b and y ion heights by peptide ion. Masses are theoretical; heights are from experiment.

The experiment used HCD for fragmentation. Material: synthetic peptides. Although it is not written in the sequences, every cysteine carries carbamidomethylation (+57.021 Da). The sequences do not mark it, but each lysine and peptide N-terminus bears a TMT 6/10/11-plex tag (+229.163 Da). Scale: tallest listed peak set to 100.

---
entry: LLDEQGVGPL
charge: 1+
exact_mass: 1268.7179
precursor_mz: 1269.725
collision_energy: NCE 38
mz: [229.155,286.176,343.254,456.338,571.365,700.408,828.466,885.488,984.556,1041.578]
int: [8,6,64,28,100,33,30,48,9,6]
annotation: ["y(2)","y(3)","b(1)","b(2)","b(3)","b(4)","b(5)","b(6)","b(7)","b(8)"]

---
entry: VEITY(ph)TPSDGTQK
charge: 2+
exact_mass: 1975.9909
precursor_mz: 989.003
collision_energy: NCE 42
mz: [329.239,376.276,458.281,504.334,571.365,605.382,662.403,672.413,777.430,864.462,915.443,961.515,1016.490,1062.563,1315.602]
int: [51,33,100,14,28,5,35,18,5,3,6,18,3,4,1]
annotation: ["b(1)","y(1)","b(2)","y(2)","b(3)","y(3)","y(4)","b(4)","y(5)","y(6)","b(5)","y(7)","b(6)","y(8)","b(9)"]

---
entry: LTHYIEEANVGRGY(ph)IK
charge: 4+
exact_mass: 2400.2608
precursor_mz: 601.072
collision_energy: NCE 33
mz: [291.184,343.254,372.716,376.276,429.258,444.302,489.360,493.779,501.770,551.305,558.300,581.361,593.819,608.326,643.845,700.375,708.366,744.424,772.887,829.429,910.961]
int: [50,7,95,95,34,19,8,36,16,6,28,100,9,26,38,9,47,17,93,75,15]
annotation: ["b(3) 2+","b(1)","b(4) 2+","y(1)","b(5) 2+","b(2)","y(2)","b(6) 2+","y(6) 2+","y(7) 2+","b(7) 2+","b(3)","b(8) 2+","y(8) 2+","y(9) 2+","b(10) 2+","y(10) 2+","b(4)","y(11) 2+","y(12) 2+","y(13) 2+"]

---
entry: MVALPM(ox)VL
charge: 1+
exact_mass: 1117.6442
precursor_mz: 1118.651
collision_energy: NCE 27
mz: [361.211,460.279,475.258,531.316,588.343,644.400,741.453,888.488,987.557]
int: [5,11,12,29,3,100,1,4,9]
annotation: ["b(1)","b(2)","y(4)","b(3)","y(5)","b(4)","b(5)","b(6)","b(7)"]

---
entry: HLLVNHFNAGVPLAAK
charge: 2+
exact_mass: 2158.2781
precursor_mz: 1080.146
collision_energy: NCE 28
mz: [367.229,376.276,447.313,480.313,518.350,593.397,692.466,716.407,728.487,806.509,884.577,897.035,943.568,955.614,1069.657,1090.636,1216.725,1275.716,1353.784,1431.806,1467.827,1566.895,1679.979]
int: [17,31,17,23,18,37,35,9,100,21,9,16,25,9,22,16,21,15,15,48,28,10,7]
annotation: ["b(1)","y(1)","y(2)","b(2)","y(3)","b(3)","b(4)","b(11) 2+","y(5)","b(5)","y(7)","y(15) 2+","b(6)","y(8)","y(9)","b(7)","y(10)","b(9)","y(11)","b(11)","y(12)","y(13)","y(14)"]

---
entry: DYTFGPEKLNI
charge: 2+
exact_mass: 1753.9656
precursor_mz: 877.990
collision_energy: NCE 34
mz: [345.197,508.260,609.308,698.879,716.487,755.421,756.377,812.443,942.582,999.604,1039.493,1146.672,1247.720,1410.783]
int: [90,50,59,100,29,64,38,85,33,62,27,37,20,19]
annotation: ["b(1)","b(2)","b(3)","b(8) 2+","y(4)","b(9) 2+","b(4)","b(10) 2+","y(6)","y(7)","b(7)","y(8)","y(9)","y(10)"]

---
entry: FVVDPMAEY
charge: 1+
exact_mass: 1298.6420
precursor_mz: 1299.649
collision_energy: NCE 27
mz: [377.239,476.307,575.375,610.254,690.402,725.281,787.455,918.496,989.533,1118.575]
int: [6,11,15,3,100,1,2,10,11,18]
annotation: ["b(1)","b(2)","b(3)","y(5)","b(4)","y(6)","b(5)","b(6)","b(7)","b(8)"]

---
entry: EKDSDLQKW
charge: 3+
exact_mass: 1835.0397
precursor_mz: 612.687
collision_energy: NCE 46
mz: [205.097,358.739,359.213,416.252,517.282,562.355,573.824,637.853,690.414,716.471,803.498,831.498,918.525,1005.557,1033.557,1120.584,1146.641,1274.699]
int: [3,5,30,41,100,34,5,6,10,3,14,17,7,9,39,4,6,3]
annotation: ["y(1)","b(2) 2+","b(1)","b(3) 2+","b(5) 2+","y(2)","b(6) 2+","b(7) 2+","y(3)","b(2)","y(4)","b(3)","y(5)","y(6)","b(5)","y(7)","b(6)","b(7)"]